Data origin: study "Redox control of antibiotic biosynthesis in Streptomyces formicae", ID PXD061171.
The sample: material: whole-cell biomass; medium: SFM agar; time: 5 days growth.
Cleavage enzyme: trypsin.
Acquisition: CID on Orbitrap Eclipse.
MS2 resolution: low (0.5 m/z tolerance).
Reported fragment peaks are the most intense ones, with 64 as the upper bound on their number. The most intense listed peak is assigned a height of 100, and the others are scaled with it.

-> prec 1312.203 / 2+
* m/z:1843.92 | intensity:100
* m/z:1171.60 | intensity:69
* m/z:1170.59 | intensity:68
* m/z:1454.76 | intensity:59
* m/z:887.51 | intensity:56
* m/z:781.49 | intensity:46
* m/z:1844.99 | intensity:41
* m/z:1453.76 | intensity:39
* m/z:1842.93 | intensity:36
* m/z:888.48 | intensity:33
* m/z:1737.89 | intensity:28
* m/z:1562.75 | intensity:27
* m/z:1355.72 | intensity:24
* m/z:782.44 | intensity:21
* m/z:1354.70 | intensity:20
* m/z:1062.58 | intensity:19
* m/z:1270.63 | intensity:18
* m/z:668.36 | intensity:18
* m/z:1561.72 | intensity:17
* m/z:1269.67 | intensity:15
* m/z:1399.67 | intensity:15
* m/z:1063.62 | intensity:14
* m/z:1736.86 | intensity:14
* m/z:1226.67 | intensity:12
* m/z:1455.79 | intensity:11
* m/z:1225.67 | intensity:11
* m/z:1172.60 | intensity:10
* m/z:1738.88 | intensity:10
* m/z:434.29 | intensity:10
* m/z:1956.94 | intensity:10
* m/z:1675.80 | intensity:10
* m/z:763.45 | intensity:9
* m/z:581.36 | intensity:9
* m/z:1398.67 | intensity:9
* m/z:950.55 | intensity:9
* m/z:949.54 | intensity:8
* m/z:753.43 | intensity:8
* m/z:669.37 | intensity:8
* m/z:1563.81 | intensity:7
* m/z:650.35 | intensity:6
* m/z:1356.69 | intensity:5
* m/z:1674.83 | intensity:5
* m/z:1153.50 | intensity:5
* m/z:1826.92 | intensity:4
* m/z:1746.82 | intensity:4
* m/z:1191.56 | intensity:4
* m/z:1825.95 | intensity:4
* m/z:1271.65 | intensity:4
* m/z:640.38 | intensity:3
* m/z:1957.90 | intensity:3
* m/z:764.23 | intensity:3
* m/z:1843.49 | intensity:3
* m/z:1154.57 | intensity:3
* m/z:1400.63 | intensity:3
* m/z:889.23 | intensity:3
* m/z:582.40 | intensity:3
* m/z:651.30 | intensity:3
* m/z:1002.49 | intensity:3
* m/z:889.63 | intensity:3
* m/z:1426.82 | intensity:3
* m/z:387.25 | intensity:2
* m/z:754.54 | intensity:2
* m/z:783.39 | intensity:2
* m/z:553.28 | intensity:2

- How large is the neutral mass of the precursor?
  It is 2622.391 Da, since (m/z − 1.00728) × 2 gives that value.

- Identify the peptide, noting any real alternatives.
  (tmtpro)-EFSLPALYEVPADGNLTDIVR (secure)

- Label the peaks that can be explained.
  387.25 is y3, 434.29 is b1, 553.28 is a2, 581.36 is b2, 582.40 is b2 isotope, 640.38 is a3, 650.35 is b3-H2O, 668.36 is b3, 669.37 is b3 isotope, 753.43 is a4, 763.45 is b4-H2O, 781.49 is b4 or y14++, 887.51 is y8, 888.48 is y8 isotope, 949.54 is b6, 1002.49 is y9, 1062.58 is b7, 1063.62 is b7 isotope, 1153.50 is y11-NH3, 1154.57 is y11-NH3 isotope, 1170.59 is y11, 1225.67 is b8, 1269.67 is y12, 1354.70 is b9, 1398.67 is y13, 1453.76 is b10, 1561.72 is y14, 1674.83 is y15, 1736.86 is b13, 1825.95 is y17-NH3, 1826.92 is y17-NH3 isotope, 1842.93 is y17

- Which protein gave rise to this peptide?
  Acyl-CoA synthetase (KY5_2116, A0A291Q6R7), residues 3 to 23.

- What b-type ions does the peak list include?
  b1, b2, b3, b6, b7, b8, b9, b10 and b13.